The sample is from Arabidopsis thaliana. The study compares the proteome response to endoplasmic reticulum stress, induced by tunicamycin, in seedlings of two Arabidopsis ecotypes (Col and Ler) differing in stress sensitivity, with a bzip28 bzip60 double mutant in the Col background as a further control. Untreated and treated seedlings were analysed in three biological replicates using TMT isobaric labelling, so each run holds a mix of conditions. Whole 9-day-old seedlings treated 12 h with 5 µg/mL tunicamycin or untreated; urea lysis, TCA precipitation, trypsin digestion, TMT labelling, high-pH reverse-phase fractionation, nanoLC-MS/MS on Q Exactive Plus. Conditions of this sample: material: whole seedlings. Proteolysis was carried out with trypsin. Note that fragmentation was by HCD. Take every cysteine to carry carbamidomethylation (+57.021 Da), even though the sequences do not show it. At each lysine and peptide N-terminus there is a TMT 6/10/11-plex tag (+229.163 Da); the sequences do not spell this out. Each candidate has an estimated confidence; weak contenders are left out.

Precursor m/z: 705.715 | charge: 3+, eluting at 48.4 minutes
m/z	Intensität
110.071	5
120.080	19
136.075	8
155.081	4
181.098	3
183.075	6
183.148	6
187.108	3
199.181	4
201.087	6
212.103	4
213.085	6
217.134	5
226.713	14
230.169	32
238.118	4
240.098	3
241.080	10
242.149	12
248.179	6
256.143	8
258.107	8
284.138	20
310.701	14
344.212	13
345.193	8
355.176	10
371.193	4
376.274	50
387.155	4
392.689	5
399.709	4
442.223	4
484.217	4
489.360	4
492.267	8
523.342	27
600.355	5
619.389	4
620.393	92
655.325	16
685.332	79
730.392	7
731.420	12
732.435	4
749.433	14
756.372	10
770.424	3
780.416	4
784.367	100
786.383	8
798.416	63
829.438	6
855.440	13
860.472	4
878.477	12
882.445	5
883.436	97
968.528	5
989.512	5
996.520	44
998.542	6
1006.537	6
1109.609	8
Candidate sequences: {"DFYEVILQEEPFK": "99%"}
Molecular formula: C95[13C]8H153N17[15N]2O28; Stretches of unproven order: none
Fragment assignments: 784.367 -> b4 | 883.436 -> b5 | 620.393 -> y3 | 376.274 -> y1 | 996.520 -> b6 | 230.169 -> tag ion | 523.342 -> y2 | 120.080 -> imm. F | 655.325 -> b3 | 310.701 -> y3^2 | 749.433 -> y4 | 855.440 -> a5 | 242.149 -> int LQ | 731.420 -> y4-H2O | 878.477 -> y5 | 756.372 -> a4 | 258.107 -> int QE | 136.075 -> imm. Y | 345.193 -> b1 | 1109.609 -> b7 | 492.267 -> b2 | 1006.537 -> y6 | 968.528 -> a6 | 989.512 -> y6-NH3 | 732.435 -> y4-H2O isotope | 387.155 -> int QEE | 860.472 -> y5-H2O | 371.193 -> int LQE | 240.098 -> int QE-H2O